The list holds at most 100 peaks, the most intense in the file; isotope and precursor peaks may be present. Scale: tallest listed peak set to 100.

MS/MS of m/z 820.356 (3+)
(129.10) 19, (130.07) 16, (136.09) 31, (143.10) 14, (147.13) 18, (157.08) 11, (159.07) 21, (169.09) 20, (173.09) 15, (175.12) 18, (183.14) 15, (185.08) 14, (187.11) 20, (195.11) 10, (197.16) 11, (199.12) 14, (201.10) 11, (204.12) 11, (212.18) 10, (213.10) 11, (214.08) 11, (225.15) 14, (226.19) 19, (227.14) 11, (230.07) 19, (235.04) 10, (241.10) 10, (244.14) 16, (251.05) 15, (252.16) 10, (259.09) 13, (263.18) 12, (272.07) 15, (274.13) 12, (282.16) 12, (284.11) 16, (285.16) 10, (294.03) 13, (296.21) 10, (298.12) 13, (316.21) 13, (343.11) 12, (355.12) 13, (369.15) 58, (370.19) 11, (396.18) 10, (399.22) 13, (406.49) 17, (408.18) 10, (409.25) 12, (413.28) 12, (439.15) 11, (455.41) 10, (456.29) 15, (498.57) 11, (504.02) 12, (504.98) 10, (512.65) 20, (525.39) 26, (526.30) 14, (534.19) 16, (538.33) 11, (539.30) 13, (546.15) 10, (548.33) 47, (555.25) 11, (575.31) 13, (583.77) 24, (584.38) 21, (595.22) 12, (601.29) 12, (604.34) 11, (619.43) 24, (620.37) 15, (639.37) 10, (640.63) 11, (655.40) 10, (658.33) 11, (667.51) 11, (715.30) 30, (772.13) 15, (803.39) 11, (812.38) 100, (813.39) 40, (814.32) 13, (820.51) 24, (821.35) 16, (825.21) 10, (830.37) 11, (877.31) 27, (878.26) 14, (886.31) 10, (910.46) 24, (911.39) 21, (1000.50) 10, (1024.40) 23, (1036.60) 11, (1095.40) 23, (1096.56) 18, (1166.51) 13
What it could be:
- SHSFDMGDFAAAAAAVPGGYS[Phospho]PPR: 99%
Modifications: phosphorylation on S21; Calculated monoisotopic mass: 2458.0413 Da; Protein match: Leucine-rich repeat and fibronectin type-III domain-containing protein 2 (Lrfn2, Q80TG9); Residues: 722-745; Stretches of unproven order: S1-H2, S3-F4, D5-D8, A13-V16, P17-S21
Peak annotations:
175.12 y1
369.15 y3
910.46 y8
225.15 b2
230.07 b4(2+)
877.31 b8
439.15 b8(2+)
1024.40 b9
1095.40 b10
548.33 b10(2+)
1166.51 b11
583.77 b11(2+)
619.43 b12(2+)
601.29 y5-H3PO4
658.33 y6-H3PO4
715.30 y7-H3PO4
812.38 y8-H3PO4
284.11 a3
136.09 imm Y
370.19 y3+i
878.26 b8+i
1096.56 b10+i

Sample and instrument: The origin of the sample is Mus musculus. Data were collected on Orbitrap Fusion Lumos. The fragment scans are low resolution (about ±0.5 m/z).